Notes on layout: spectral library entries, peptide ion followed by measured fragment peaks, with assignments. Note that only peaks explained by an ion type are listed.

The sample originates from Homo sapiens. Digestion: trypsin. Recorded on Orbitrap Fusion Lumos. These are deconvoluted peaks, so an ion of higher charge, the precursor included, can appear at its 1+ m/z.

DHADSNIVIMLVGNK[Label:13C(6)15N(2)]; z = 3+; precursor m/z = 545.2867
782.469  1.00 [y7] / 753.317  0.90 [b7] / 640.233  0.70 [b6] / 669.385  0.42 [y6] / 852.385  0.35 [b8] / 538.343  0.18 [y5] / 425.259  0.15 [y4] / 881.539  0.13 [y8] / 137.117  0.11 [y1-H2O] / 326.191  0.09 [y3] /
622.222  0.09 [b6-H2O] / 439.159  0.09 [b4] / 965.469  0.06 [b9] / 426.696  0.05 [b8++]
Match probability: 0.98